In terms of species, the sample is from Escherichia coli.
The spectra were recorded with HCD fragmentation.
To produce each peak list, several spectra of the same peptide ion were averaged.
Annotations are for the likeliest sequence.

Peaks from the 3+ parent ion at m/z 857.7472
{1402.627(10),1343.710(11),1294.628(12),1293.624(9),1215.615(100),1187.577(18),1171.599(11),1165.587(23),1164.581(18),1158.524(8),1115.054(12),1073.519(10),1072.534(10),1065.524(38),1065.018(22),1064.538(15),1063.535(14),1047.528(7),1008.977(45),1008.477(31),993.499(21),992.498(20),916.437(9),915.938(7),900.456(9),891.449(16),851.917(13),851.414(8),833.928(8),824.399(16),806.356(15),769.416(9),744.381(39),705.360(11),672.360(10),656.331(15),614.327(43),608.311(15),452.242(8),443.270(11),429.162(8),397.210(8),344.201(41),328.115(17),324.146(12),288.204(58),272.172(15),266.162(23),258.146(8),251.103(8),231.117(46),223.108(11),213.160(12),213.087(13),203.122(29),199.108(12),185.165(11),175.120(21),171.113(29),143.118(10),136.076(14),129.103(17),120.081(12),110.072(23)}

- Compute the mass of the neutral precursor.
  That works out to 2570.220 Da: (m/z − 1.00728) × 3.

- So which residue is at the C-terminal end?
  Residue: arginine (R).

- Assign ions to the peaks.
  175.12 [y1] | 656.33 [y5] | 769.42 [y6] | 900.46 [y7] | 1047.53 [y8] | 1215.62 [y10] | 608.31 [y10 2+] | 1343.71 [y11] | 672.36 [y11 2+] | 833.93 [y13 2+] | 199.11 [b2] | 429.16 [b4] | 1063.54 [y17-NH3 2+] | 171.11 [a2] | 328.12 [internal PDD] | 452.24 [internal WHK] | 110.07 [imm H] | 120.08 [imm F]

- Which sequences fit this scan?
  TPDDSFLEWHKPAFMLHNMVR (confidence 0.99)

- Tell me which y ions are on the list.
  y1, y5, y6, y7, y8, y10, y11 and y13.

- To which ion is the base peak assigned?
  That peak, m/z 1215.615, is y10: the last 10 residues (PAFMLHNMVR), charge 1+.

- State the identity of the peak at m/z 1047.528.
  The signal at m/z 1047.528 corresponds to y8, namely the last 8 residues (FMLHNMVR), charge 1+.